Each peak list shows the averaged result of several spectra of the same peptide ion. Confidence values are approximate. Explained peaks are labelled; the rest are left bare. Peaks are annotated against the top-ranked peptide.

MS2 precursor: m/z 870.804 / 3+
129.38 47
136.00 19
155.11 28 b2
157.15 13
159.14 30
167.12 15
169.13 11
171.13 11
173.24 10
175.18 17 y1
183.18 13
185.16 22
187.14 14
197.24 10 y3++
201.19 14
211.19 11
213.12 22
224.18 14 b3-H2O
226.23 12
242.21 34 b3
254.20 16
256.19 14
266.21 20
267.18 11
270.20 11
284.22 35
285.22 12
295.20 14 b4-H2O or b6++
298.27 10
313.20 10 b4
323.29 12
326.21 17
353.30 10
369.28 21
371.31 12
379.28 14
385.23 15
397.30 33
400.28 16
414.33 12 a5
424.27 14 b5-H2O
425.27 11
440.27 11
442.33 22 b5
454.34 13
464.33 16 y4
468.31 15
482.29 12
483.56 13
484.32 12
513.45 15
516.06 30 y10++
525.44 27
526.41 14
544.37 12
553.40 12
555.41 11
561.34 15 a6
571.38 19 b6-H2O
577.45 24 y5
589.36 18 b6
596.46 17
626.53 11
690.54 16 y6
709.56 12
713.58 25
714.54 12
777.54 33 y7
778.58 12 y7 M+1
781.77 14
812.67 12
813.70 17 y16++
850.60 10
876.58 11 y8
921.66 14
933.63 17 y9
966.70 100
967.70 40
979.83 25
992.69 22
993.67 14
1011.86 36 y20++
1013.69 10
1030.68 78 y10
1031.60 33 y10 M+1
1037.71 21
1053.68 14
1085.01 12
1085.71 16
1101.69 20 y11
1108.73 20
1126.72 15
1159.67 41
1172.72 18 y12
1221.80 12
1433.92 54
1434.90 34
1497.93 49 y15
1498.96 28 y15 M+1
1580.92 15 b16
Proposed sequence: GPSAEFPSVLKPDIAAPGVSILAAM[Oxidation]R (secure, 99%)
Molecular formula: C117H192N30O35S
Intensity explained: 34%

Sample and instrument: The sample material stems from Zea mays. Acquired with HCD fragmentation. Expect fragment mass errors of up to 0.5 m/z.